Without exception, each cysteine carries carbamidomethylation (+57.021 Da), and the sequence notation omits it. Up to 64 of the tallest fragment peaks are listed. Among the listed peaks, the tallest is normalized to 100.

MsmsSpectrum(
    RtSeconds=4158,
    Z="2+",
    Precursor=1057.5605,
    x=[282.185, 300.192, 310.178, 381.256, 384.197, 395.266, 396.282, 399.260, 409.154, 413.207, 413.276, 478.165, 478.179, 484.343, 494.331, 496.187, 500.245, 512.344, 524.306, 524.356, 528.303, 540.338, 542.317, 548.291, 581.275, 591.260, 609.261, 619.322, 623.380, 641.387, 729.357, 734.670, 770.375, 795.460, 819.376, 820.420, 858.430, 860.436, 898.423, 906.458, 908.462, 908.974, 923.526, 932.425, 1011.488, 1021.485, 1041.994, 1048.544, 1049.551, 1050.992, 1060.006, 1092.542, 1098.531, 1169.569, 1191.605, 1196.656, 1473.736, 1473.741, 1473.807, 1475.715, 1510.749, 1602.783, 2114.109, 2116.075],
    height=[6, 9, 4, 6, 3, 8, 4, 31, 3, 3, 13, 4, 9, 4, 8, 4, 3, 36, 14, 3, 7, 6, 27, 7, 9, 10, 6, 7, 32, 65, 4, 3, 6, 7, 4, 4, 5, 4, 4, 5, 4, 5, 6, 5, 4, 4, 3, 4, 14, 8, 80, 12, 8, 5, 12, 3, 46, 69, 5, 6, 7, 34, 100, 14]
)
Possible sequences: {"VTVVIEPGQVDGTTVANGMVK": "90%"}
Molecular formula: C91H156N24O31S
Calculated monoisotopic mass: 2113.1089 Da
Precursor mass error: -1.2 ppm
Explained intensity: 50%
Backbone bonds with an ion: 9 of 20
Residues the ladder does not order: V1-V3, P7-G8, D11-V15, N17-K21
Annotated peaks: 300.19 b3, 399.26 b4, 413.28 int(TVVI), 494.33 b5-H2O, 512.34 b5, 548.29 y5, 619.32 y6, 623.38 b6-H2O, 641.39 b6, 795.46 b8, 858.43 y17^2+, 923.53 b9, 1092.54 y11, 1191.61 y12, 1473.74 y15, 1602.78 y16, 2114.11 p

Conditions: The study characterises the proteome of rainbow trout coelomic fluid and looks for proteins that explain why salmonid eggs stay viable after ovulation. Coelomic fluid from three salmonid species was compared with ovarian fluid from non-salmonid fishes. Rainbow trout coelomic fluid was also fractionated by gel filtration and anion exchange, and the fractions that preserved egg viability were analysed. Digestion enzyme: trypsin. Run on timsTOF Pro.